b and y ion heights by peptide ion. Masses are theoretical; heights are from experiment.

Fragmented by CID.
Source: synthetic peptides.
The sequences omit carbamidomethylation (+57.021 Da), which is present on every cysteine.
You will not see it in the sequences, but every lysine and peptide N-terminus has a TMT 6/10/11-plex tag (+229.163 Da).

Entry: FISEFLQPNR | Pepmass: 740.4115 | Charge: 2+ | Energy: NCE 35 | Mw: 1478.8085
mz & Abundance & label \\
289.1619 & 1 & y2 \\
377.2386 & 61 & b1 \\
386.2146 & 32 & y3 \\
387.7165 & 4 & y6++ \\
490.3227 & 39 & b2 \\
514.2732 & 15 & y4 \\
577.3547 & 18 & b3 \\
627.3573 & 16 & y5 \\
706.3973 & 58 & b4 \\
774.4257 & 63 & y6 \\
853.4657 & 42 & b5 \\
903.4683 & 18 & y7 \\
966.5498 & 50 & b6 \\
990.5003 & 81 & y8 \\
1094.6084 & 100 & b7 \\
1103.5844 & 73 & y9 \\
1305.7041 & 14 & b9 \\

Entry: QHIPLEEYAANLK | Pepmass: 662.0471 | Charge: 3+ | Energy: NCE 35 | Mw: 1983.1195
mz & Abundance & label \\
248.1475 & 3 & b2++ \\
304.6895 & 1 & b3++ \\
353.2159 & 1 & b4++ \\
358.2288 & 1 & b1 \\
373.2421 & 1 & y5++ \\
376.2757 & 58 & y1 \\
409.7579 & 3 & b5++ \\
454.7738 & 2 & y6++ \\
474.2792 & 13 & b6++ \\
489.3598 & 22 & y2 \\
495.2877 & 4 & b2 \\
519.2951 & 1 & y7++ \\
538.8005 & 27 & b7++ \\
603.4027 & 36 & y3 \\
608.3718 & 38 & b3 \\
620.3322 & 65 & b8++ \\
640.3584 & 74 & y9++ \\
655.8508 & 14 & b9++ \\
674.4398 & 26 & y4 \\
688.8848 & 12 & y10++ \\
691.3693 & 46 & b10++ \\
705.4245 & 2 & b4 \\
745.4769 & 14 & y5 \\
748.3907 & 34 & b11++ \\
804.9328 & 100 & b12++ \\
813.9563 & 5 & y12++ \\
818.5086 & 5 & b5 \\
908.5403 & 4 & y6 \\
947.5512 & 4 & b6 \\
1037.5829 & 2 & y7 \\
1076.5938 & 3 & b7 \\
1166.6255 & 4 & y8 \\

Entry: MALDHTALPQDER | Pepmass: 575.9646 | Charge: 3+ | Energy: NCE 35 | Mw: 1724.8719
mz & Abundance & label \\
175.1190 & 5 & y1 \\
304.1616 & 86 & y2 \\
322.6536 & 4 & y5++ \\
379.1956 & 1 & y6++ \\
399.2125 & 23 & b5++ \\
419.1885 & 5 & y3 \\
432.2478 & 4 & b2 \\
449.7363 & 31 & b6++ \\
465.2380 & 1 & y8++ \\
485.2549 & 44 & b7++ \\
533.7675 & 14 & y9++ \\
541.7969 & 41 & b8++ \\
545.3318 & 3 & b3 \\
547.2471 & 1 & y4 \\
644.2998 & 100 & y5 \\
654.3526 & 3 & b10++ \\
660.3588 & 31 & b4 \\
711.8661 & 77 & b11++ \\
757.3839 & 23 & y6 \\
776.3874 & 5 & b12++ \\
797.4177 & 5 & b5 \\
828.4210 & 31 & y7 \\
929.4687 & 13 & y8 \\
969.5025 & 1 & b7 \\
1082.5865 & 12 & b8 \\

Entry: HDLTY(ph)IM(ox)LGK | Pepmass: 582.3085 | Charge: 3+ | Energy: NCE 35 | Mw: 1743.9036
mz & Abundance & label \\
347.2120 & 6 & y4++ \\
376.2757 & 10 & y1 \\
403.7540 & 6 & y5++ \\
433.2972 & 59 & y2 \\
470.2124 & 17 & b5++ \\
482.2561 & 2 & b2 \\
525.2689 & 2 & y6++ \\
526.7544 & 19 & b6++ \\
546.3813 & 37 & y3 \\
575.7927 & 3 & y7++ \\
595.3401 & 2 & b3 \\
600.2721 & 100 & b7++ \\
632.3347 & 1 & y8++ \\
656.8141 & 43 & b8++ \\
685.3249 & 10 & b9++ \\
693.4167 & 11 & y4 \\
696.3878 & 5 & b4 \\
806.5007 & 2 & y5 \\
939.4175 & 6 & b5 \\
1052.5016 & 6 & b6 \\

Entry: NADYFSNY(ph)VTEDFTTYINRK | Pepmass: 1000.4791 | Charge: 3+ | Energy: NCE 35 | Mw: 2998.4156
mz & Abundance & label \\
323.7135 & 2 & y3++ \\
344.2131 & 8 & b1 \\
376.2757 & 29 & y1 \\
380.2556 & 4 & y4++ \\
415.2502 & 4 & b2 \\
461.7872 & 7 & y5++ \\
512.3110 & 8 & y6++ \\
530.2772 & 64 & b3 \\
532.3768 & 6 & y2 \\
562.8349 & 8 & y7++ \\
636.3691 & 100 & y8++ \\
646.4198 & 9 & y3 \\
693.3405 & 24 & b4 \\
693.8826 & 35 & y9++ \\
758.4039 & 15 & y10++ \\
759.5038 & 15 & y4 \\
808.9277 & 13 & y11++ \\
840.4089 & 28 & b5 \\
858.4619 & 20 & y12++ \\
922.5671 & 28 & y5 \\
927.4410 & 25 & b6 \\
979.9767 & 70 & y13++ \\
1023.6149 & 15 & y6 \\
1036.9982 & 13 & y14++ \\
1041.4839 & 17 & b7 \\
1080.5143 & 13 & y15++ \\
1124.6625 & 16 & y7 \\
1154.0485 & 14 & y16++ \\
1235.5801 & 92 & y17++ \\
1271.7310 & 16 & y8 \\
1284.5135 & 28 & b8 \\
1293.0936 & 13 & y18++ \\
1312.5808 & 11 & b19++ \\
1328.6122 & 6 & y19++ \\
1383.5819 & 13 & b9 \\
1386.7579 & 7 & y9 \\
1484.6296 & 5 & b10 \\
1515.8004 & 5 & y10 \\
1613.6722 & 6 & b11 \\
1616.8481 & 5 & y11 \\
1715.9166 & 2 & y12 \\
1728.6992 & 17 & b12 \\

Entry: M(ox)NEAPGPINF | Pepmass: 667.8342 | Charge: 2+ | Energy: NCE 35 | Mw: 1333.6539
mz & Abundance & label \\
280.1292 & 4 & y2 \\
490.2660 & 3 & y4 \\
491.2485 & 1 & b2 \\
620.2911 & 9 & b3 \\
644.3402 & 73 & y6 \\
691.3282 & 100 & b4 \\
715.3774 & 6 & y7 \\
845.4025 & 5 & b6 \\
1055.5393 & 10 & b8 \\

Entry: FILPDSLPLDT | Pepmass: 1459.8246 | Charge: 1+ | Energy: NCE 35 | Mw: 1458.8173
mz & Abundance & label \\
445.2293 & 2 & y4 \\
490.3227 & 17 & b2 \\
603.4067 & 45 & b3 \\
815.4865 & 48 & b5 \\
857.4251 & 8 & y8 \\
902.5185 & 30 & b6 \\
970.5092 & 4 & y9 \\
1015.6025 & 77 & b7 \\
1112.6553 & 3 & b8 \\
1225.7394 & 10 & b9 \\
1340.7664 & 100 & b10 \\

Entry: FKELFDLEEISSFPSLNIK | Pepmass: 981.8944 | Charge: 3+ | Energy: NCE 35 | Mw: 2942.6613
mz & Abundance & label \\
376.2757 & 7 & y1 \\
377.2386 & 1 & b1 \\
450.7894 & 7 & y6++ \\
489.3598 & 5 & y2 \\
524.3236 & 2 & y7++ \\
603.4027 & 8 & y3 \\
619.8629 & 16 & b6++ \\
676.4049 & 4 & b7++ \\
716.4868 & 3 & y4 \\
740.9262 & 10 & b8++ \\
803.5188 & 6 & y5 \\
805.4475 & 37 & b9++ \\
861.9896 & 31 & b10++ \\
863.5391 & 2 & b3 \\
900.5716 & 100 & y6 \\
905.5056 & 22 & b11++ \\
910.9958 & 1 & y14++ \\
949.0216 & 22 & b12++ \\
1022.5558 & 22 & b13++ \\
1047.6400 & 15 & y7 \\
1071.0822 & 3 & b14++ \\
1105.5934 & 2 & y17++ \\
1114.5981 & 2 & b15++ \\
1123.6915 & 1 & b5 \\
1134.6720 & 12 & y8 \\
1171.1403 & 4 & b16++ \\
1221.7041 & 15 & y9 \\
1228.1617 & 3 & b17++ \\
1238.7185 & 1 & b6 \\
1284.7037 & 15 & b18++ \\
1334.7881 & 3 & y10 \\
1351.8026 & 3 & b7 \\
1463.8307 & 2 & y11 \\
1480.8452 & 1 & b8 \\
1592.8733 & 1 & y12 \\
1609.8878 & 1 & b9 \\
1705.9574 & 3 & y13 \\
1722.9718 & 1 & b10 \\
1897.0359 & 1 & b12 \\

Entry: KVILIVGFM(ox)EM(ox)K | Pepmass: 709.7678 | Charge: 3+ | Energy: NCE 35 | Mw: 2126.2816
mz & Abundance & label \\
294.2177 & 3 & b1++ \\
343.7519 & 7 & b2++ \\
376.2757 & 56 & y1 \\
400.2939 & 17 & b3++ \\
456.8360 & 33 & b4++ \\
473.7324 & 9 & y5++ \\
502.2431 & 4 & y6++ \\
513.3780 & 76 & b5++ \\
523.3112 & 13 & y2 \\
551.7773 & 12 & y7++ \\
562.9122 & 68 & b6++ \\
587.4281 & 1 & b1 \\
591.4229 & 44 & b7++ \\
608.3194 & 9 & y8++ \\
652.3537 & 29 & y3 \\
664.8614 & 24 & y9++ \\
686.4965 & 7 & b2 \\
738.4749 & 24 & b9++ \\
770.9376 & 4 & y11++ \\
799.5806 & 12 & b3 \\
802.9962 & 25 & b10++ \\
876.5139 & 100 & b11++ \\
912.6647 & 5 & b4 \\
946.4575 & 7 & y5 \\
1003.4790 & 31 & y6 \\
1025.7487 & 17 & b5 \\
1102.5474 & 15 & y7 \\
1124.8171 & 12 & b6 \\
1181.8386 & 7 & b7 \\
1215.6315 & 3 & y8 \\
1328.9070 & 5 & b8 \\

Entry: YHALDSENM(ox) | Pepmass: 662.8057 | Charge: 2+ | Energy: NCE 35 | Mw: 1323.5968
mz & Abundance & label \\
280.0962 & 13 & y2 \\
357.7104 & 1 & b4++ \\
393.2336 & 3 & b1 \\
409.1388 & 2 & y3 \\
415.2239 & 3 & b5++ \\
458.7399 & 6 & b6++ \\
496.1708 & 8 & y4 \\
523.2612 & 17 & b7++ \\
530.2924 & 12 & b2 \\
580.2827 & 100 & b8++ \\
601.3296 & 11 & b3 \\
611.1978 & 6 & y5 \\
714.4136 & 21 & b4 \\
724.2818 & 4 & y6 \\
795.3189 & 4 & y7 \\
829.4406 & 28 & b5 \\
916.4726 & 7 & b6 \\
932.3778 & 2 & y8 \\
1045.5151 & 25 & b7 \\
1159.5581 & 7 & b8 \\

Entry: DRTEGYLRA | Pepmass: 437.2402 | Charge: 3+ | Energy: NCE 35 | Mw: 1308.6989
mz & Abundance & label \\
251.1528 & 25 & b2++ \\
345.1971 & 38 & b1 \\
359.2401 & 38 & y3 \\
366.1979 & 63 & b4++ \\
394.7086 & 12 & b5++ \\
405.2112 & 25 & y7++ \\
476.2403 & 50 & b6++ \\
483.2618 & 63 & y8++ \\
522.3035 & 25 & y4 \\
532.7823 & 100 & b7++ \\
579.3250 & 88 & y5 \\
602.3459 & 25 & b3 \\
610.8329 & 25 & b8++ \\

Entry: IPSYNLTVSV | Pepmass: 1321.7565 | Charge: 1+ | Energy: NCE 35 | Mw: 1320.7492
mz & Abundance & label \\
527.3391 & 3 & b3 \\
690.4024 & 9 & b4 \\
804.4453 & 25 & b5 \\
917.5294 & 33 & b6 \\
979.5095 & 43 & y9 \\
1018.5771 & 63 & b7 \\
1117.6455 & 100 & b8 \\
1204.6775 & 46 & b9 \\

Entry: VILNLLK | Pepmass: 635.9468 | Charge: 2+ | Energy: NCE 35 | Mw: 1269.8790
mz & Abundance & label \\
329.2386 & 72 & b1 \\
376.2757 & 62 & y1 \\
415.2891 & 3 & y5++ \\
442.3227 & 77 & b2 \\
471.8311 & 4 & y6++ \\
489.3598 & 64 & y2 \\
555.4067 & 51 & b3 \\
602.4438 & 34 & y3 \\
669.4497 & 41 & b4 \\
716.4868 & 75 & y4 \\
782.5338 & 46 & b5 \\
829.5709 & 88 & y5 \\
895.6178 & 33 & b6 \\
942.6549 & 100 & y6 \\